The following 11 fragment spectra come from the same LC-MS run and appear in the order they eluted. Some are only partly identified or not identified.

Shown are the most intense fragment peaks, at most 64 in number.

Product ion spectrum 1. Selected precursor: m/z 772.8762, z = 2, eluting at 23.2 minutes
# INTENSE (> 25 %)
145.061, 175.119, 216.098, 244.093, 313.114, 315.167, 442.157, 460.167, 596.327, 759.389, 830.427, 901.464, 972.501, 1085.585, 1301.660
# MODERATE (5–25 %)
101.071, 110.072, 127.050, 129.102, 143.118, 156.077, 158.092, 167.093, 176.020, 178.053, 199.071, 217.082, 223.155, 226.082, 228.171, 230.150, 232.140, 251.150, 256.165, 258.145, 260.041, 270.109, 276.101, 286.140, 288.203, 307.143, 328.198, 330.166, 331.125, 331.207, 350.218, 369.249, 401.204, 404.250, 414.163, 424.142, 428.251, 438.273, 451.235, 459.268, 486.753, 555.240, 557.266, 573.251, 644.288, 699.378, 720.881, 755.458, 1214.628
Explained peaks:
imm. Q	101.07
imm. H	110.07
a1	145.06
y1-NH3	158.09
y1	175.12
int SE-H2O	199.07
a2	216.10
int SE	217.08
b2-H2O	226.08
y2	232.14
b2	244.09
int LAA	256.17
b3-H2O	313.11
int SEL	330.17
b3	331.13
y3	331.21
int ASEL	401.20
b4-H2O	442.16
y8 2+	451.24
y4	459.27
b4	460.17
y9 2+	486.75
b5-H2O	555.24
b5	573.25
y5	596.33
b6	644.29
y6	759.39
y7	830.43
y8	901.46
y9	972.50
y10	1085.59
y11	1214.63
y12	1301.66
Best candidate: [Carbamidomethyl]-DASELAAAYHQVGR
Confidence in the match: 0.70
Lower-ranked matches: none found

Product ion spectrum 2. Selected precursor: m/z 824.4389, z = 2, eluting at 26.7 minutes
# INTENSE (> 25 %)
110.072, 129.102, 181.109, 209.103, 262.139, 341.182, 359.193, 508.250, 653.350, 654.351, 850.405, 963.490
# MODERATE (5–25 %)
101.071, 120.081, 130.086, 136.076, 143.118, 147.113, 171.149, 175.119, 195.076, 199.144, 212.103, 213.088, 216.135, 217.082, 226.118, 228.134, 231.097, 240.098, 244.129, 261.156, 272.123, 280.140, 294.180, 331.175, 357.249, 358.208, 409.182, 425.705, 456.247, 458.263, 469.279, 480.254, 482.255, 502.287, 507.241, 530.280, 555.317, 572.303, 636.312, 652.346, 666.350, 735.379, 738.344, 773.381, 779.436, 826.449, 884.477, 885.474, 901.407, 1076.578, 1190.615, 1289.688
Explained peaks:
imm. Q	101.07
imm. H	110.07
y1-H2O	129.10
y1-NH3	130.09
y1	147.11
a2	181.11
b2	209.10
int PN[Deamidated]	213.09
int VQ	228.13
y2-H2O	244.13
y2	262.14
int AAE	272.12
b3	280.14
y3-H2O	341.18
y3	359.19
b4	409.18
b8 2+	425.71
int EVQV	456.25
y4	458.26
a5	480.25
b5	508.25
b10-NH3 2+	530.28
y5	572.30
b6	636.31
b7	735.38
b8	850.41
b9	963.49
b10	1076.58
b11	1190.62
b12	1289.69
Best candidate: HAAEVQVDLINVPN[Deamidated]K
Confidence in the match: 0.95
Lower-ranked matches: none found
Molecular formula: C72H118N20O24

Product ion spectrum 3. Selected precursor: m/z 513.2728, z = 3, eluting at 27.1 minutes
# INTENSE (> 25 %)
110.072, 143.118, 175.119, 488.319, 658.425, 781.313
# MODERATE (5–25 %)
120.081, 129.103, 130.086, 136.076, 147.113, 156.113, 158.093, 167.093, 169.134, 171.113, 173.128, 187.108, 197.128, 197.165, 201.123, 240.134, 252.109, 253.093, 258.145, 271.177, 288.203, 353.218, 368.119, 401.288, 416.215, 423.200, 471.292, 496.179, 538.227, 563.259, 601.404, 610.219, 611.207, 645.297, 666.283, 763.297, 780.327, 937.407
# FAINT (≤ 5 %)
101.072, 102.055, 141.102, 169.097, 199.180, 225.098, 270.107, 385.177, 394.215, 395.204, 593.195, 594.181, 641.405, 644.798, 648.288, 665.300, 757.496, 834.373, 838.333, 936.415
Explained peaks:
imm. Q	101.07
imm. H	110.07
a2	143.12
y1-NH3	158.09
b2	171.11
int IS-CO	173.13
y1	175.12
int IS	201.12
int N[Deamidated]H-CO	225.10
int N[Deamidated]H	253.09
a3	258.15
y2-NH3	271.18
y2	288.20
int N[Deamidated]HD	368.12
a4	395.20
y3	401.29
b4	423.20
y4-NH3	471.29
y4	488.32
int N[Deamidated]HDQ	496.18
b5	538.23
y5	601.40
y6-NH3	641.41
y6	658.43
b6	666.28
y7	757.50
b7-H2O	763.30
b7	781.31
b9	937.41
Best candidate: GIN[Deamidated]HDQDVGISILR
Confidence in the match: 0.95
Lower-ranked matches: none found
Molecular formula: C65H108N20O23

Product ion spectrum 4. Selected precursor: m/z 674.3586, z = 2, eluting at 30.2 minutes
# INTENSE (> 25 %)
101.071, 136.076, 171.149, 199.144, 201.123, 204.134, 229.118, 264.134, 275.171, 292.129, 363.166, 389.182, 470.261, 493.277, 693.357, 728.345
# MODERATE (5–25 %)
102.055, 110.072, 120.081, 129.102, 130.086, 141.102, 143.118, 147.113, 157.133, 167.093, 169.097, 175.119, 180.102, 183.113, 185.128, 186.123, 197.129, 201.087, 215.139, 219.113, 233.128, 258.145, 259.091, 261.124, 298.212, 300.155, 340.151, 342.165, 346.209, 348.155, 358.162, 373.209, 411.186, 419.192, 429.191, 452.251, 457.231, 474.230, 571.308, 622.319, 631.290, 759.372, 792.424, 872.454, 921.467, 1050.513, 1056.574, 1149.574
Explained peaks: no assignments
Best candidate: none found

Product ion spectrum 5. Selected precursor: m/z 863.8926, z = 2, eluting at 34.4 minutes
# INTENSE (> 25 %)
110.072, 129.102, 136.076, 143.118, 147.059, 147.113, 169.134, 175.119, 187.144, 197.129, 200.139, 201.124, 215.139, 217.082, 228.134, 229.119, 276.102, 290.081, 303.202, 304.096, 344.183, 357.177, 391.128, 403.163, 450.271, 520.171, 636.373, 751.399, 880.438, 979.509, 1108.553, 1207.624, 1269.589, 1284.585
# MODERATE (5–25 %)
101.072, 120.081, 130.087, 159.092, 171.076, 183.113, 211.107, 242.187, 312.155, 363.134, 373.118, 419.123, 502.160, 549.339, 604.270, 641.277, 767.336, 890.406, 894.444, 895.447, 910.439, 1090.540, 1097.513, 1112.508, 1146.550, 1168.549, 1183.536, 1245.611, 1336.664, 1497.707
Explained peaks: no assignments
Best candidate: none found

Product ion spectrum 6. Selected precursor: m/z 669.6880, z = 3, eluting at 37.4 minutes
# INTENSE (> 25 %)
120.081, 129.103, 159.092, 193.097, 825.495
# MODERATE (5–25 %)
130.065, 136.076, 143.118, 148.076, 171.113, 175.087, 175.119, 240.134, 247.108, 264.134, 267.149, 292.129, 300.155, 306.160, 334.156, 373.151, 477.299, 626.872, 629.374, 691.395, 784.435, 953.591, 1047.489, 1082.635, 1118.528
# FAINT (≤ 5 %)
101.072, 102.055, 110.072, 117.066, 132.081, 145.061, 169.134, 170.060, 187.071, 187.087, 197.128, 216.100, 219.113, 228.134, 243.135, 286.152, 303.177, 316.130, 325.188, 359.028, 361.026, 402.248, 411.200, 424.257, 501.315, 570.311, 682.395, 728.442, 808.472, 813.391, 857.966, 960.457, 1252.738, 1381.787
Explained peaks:
imm. Q	101.07
imm. E	102.06
a2	117.07
imm. F	120.08
int GL-CO	143.12
b2	145.06
imm. W	159.09
int PV-CO	169.13
int GL	171.11
y1	175.12
int EG	187.07
int PV	197.13
int VQ	228.13
int LE	243.14
a3	264.13
y2-NH3	286.15
b3	292.13
int EGL	300.16
y2	303.18
int FW-CO	306.16
int WE	316.13
int PVQ	325.19
int FW	334.16
int WEG	373.15
y3	402.25
int PVQV	424.26
y8 2+	477.30
y4	501.32
y11 2+	626.87
y5	629.37
y12-H2O 2+	682.40
y12 2+	691.40
y6	728.44
y13 2+	784.44
y7-NH3	808.47
y7	825.50
y14 2+	857.97
y8	953.59
y9	1082.64
y11	1252.74
y12	1381.79
Best candidate: SGFFWEGLEKPVQVVQR at M+1
Confidence in the match: 0.99
Lower-ranked matches: none found
Molecular formula: C94H140N24O25

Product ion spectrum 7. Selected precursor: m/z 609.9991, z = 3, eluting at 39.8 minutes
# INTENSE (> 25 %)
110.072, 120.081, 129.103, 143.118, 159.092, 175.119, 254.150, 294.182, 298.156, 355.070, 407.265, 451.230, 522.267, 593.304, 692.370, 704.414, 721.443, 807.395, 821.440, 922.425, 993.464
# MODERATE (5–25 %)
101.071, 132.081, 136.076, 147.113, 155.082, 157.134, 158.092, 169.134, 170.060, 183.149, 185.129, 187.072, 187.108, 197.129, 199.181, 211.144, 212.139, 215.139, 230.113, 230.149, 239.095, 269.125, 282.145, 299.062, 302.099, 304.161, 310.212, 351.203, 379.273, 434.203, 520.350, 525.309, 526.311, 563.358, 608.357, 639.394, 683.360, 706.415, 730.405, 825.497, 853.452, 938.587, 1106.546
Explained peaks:
imm. F	120.08
int IA-CO	157.13
b2 2+	158.09
imm. W	159.09
int PV-CO	169.13
y1	175.12
int IA	185.13
int AD	187.07
int PV	197.13
int PPV	294.18
b2-NH3	298.16
int ADD	302.10
y2	304.16
int PVL	310.21
int PPVL	407.27
y3-NH3	434.20
y3	451.23
int PPVLI	520.35
y4	522.27
y5	593.30
b5	608.36
y6	692.37
b6-NH3	704.41
b6	721.44
y7	807.40
y8	922.43
y9	993.46
y10	1106.55
Best candidate: WKPPVLIADDVAAFER at M+1
Confidence in the match: 0.99
Lower-ranked matches: none found
Molecular formula: C86H131N21O23

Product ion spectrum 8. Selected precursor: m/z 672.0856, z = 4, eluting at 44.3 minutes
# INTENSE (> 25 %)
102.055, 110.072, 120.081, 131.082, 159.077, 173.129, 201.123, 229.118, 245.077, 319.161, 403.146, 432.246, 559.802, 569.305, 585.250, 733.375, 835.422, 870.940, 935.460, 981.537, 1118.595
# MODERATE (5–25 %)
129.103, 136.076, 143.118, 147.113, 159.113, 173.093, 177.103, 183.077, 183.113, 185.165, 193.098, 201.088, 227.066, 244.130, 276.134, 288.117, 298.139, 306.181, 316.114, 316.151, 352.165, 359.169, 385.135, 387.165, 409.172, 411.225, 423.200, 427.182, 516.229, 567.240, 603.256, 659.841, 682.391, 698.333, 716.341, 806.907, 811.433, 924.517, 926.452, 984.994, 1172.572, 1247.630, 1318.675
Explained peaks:
imm. E	102.06
imm. H	110.07
imm. F	120.08
y1-H2O	129.10
a2	131.08
y1	147.11
b2	159.08
int AE-CO	173.09
int LS-CO	173.13
int AE-H2O	183.08
int LS-H2O	183.11
int AE	201.09
int LS	201.12
int ED-H2O	227.07
int DL	229.12
y2-H2O	244.13
int ED	245.08
int AGF	276.13
b3	288.12
int DLS-H2O	298.14
int AED	316.11
int DLS	316.15
y3	319.16
int GFF	352.17
b4-H2O	385.14
b4	403.15
int AGFF	423.20
y4	432.25
b5	516.23
y10 2+	559.80
y5	569.31
b6-H2O	585.25
b6	603.26
y12 2+	659.84
y6	682.39
b7-H2O	698.33
b7	716.34
y13 2+	733.38
y14 2+	806.91
y7	811.43
y15 2+	835.42
y16 2+	870.94
y8	924.52
b9-H2O	926.45
y17 2+	935.46
y9	981.54
y18 2+	984.99
y10	1118.60
y11	1247.63
y12	1318.68
Best candidate: SAEDLSLVEAGFFAEHGIEIHLGDK at M+1
Confidence in the match: 0.99
Lower-ranked matches: none found
Molecular formula: C120H182N30O40

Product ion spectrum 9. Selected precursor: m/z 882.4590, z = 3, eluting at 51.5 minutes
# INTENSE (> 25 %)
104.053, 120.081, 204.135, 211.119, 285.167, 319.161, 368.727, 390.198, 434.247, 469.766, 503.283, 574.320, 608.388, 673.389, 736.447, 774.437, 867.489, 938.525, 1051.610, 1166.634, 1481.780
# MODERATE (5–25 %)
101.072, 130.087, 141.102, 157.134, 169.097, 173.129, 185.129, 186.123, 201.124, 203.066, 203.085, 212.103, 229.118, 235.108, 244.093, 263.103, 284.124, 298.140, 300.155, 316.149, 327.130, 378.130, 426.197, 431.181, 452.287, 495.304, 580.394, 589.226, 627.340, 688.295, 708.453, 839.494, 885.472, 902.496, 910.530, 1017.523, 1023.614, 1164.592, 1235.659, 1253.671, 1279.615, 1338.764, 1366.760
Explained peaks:
a1	101.07
imm. M	104.05
imm. F	120.08
y1-NH3	130.09
int AL-CO	157.13
int SL-CO	173.13
int AL	185.13
int SL	201.12
int DS	203.07
int MA	203.09
int LD	229.12
int DF-CO	235.11
int DF	263.10
b2	285.17
int ALD	300.16
y3-NH3	316.15
b6 2+	368.73
int DSLD	431.18
b7 2+	434.25
int PLIQ	452.29
b8 2+	469.77
b4	495.30
a5	580.39
b5	608.39
b11 2+	627.34
a6	708.45
b6	736.45
a7	839.49
b7	867.49
y8-H2O	885.47
a8	910.53
b8	938.53
y9	1017.52
a9	1023.61
b9	1051.61
y10	1164.59
b10	1166.63
b11-H2O	1235.66
b11	1253.67
y11	1279.62
a12	1338.76
b12	1366.76
b13	1481.78
Best candidate: [Carbamidomethyl]-ARPLIQMALDSLDFNQTVELADK
Confidence in the match: 0.65
Lower-ranked matches: none found

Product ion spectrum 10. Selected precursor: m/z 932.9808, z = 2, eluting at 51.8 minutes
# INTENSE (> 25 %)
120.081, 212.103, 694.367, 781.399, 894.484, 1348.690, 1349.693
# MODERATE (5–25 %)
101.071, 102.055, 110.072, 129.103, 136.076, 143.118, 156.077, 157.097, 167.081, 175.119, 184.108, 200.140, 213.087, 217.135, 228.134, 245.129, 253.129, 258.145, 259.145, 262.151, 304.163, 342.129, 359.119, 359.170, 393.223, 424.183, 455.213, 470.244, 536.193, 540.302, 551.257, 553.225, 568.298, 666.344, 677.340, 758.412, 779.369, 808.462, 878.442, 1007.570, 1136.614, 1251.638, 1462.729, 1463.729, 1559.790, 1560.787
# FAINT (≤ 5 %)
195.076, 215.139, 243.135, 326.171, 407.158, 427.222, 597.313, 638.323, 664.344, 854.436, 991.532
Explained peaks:
imm. E	102.06
imm. F	120.08
a2	129.10
b2	157.10
y1	175.12
int PN-CO	184.11
int PN	212.10
int PD	213.09
int EL-CO	215.14
int FP-CO	217.14
int EL	243.14
int FP	245.13
b3	304.16
int PDE	342.13
int FPN	359.17
y3	393.22
int PNPD	424.18
int PDEL	455.21
int PNPDE	553.23
int PDELL	568.30
y5	597.31
y12-NH3 2+	666.34
y6-NH3	677.34
y6	694.37
y7	781.40
y8	894.48
y9	1007.57
y10	1136.61
y11	1251.64
y12	1348.69
y12 isotope	1349.69
y13	1462.73
y13 isotope	1463.73
y14	1559.79
y14 isotope	1560.79
Best candidate: GVFPNPDELLSPGFFAR at M+2
Confidence in the match: 0.99
Lower-ranked matches: none found
Molecular formula: C88H127N21O24

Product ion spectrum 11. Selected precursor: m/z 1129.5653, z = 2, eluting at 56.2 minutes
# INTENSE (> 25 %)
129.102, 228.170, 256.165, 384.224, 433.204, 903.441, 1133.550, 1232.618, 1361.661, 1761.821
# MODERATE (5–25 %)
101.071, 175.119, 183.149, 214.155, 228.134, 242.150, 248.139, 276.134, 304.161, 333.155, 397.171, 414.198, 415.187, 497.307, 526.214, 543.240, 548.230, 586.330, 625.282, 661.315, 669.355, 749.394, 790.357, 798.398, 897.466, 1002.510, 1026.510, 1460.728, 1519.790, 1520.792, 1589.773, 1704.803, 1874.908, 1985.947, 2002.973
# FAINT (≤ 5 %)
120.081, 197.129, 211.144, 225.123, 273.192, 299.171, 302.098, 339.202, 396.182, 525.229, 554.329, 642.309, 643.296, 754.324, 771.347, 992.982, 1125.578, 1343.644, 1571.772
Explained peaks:
imm. Q	101.07
a1	129.10
y1	175.12
int QL-CO	214.16
int VQ	228.13
a2	228.17
int QL	242.15
b2	256.17
int QLG	299.17
int GDE	302.10
y2	304.16
b3	384.22
int QLGD	414.20
y3	433.20
b4	497.31
y4	548.23
b5	554.33
y5	661.32
b6	669.36
y6	790.36
b7	798.40
b8	897.47
y7	903.44
y17-H2O 2+	992.98
y8	1002.51
b9	1026.51
b10	1125.58
y9	1133.55
y10	1232.62
y11-H2O	1343.64
y11	1361.66
y12	1460.73
y13-H2O	1571.77
y13	1589.77
y14	1704.80
y15	1761.82
y16	1874.91
y17-NH3	1985.95
y17	2002.97
Best candidate: [Carbamidomethyl]-VVQLGDEVEVMVLEIDEER
Confidence in the match: 0.70
Lower-ranked matches: none found

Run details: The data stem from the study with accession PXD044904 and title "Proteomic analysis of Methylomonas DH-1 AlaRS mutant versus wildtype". Sample organism: Methylomonas sp. Experimental condition: strain: DH-1; material: cells; medium: nitrate mineral salts medium with 20% methane. Cleaved with trypsin. Fragmentation was carried out by HCD, with Q Exactive Plus as the instrument.